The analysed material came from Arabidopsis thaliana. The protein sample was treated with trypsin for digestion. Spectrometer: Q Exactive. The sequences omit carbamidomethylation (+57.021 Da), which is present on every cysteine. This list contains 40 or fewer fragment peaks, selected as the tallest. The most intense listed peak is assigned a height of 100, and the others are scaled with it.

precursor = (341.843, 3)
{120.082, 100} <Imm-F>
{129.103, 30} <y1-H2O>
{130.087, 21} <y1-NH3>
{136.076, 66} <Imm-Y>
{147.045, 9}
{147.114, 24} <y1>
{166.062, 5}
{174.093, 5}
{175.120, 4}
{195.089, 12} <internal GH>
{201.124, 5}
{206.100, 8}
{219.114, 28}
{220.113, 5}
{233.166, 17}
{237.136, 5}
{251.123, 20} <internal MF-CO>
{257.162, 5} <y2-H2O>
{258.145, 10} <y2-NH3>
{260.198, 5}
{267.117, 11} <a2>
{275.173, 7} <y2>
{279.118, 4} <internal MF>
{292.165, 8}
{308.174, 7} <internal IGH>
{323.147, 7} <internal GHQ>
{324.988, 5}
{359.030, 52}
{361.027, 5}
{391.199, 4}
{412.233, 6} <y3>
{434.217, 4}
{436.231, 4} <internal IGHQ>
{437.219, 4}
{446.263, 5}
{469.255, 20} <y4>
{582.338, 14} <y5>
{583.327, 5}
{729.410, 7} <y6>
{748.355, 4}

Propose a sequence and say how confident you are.
1. YMFIGHQK, probability 0.99

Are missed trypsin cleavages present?
No missed sites.

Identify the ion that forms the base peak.
m/z 120.082 corresponds to Imm-F, i.e. the immonium ion of phenylalanine.

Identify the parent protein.
Acetyl-coenzyme A carboxylase carboxyl transferase subunit alpha, chloroplastic (CAC3, Q9LD43), residues 202 to 209; it is shared, with other genes numbering 1.

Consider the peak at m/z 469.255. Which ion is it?
m/z 469.255 is assigned as y4, that is, the last 4 residues (GHQK), charge 1+.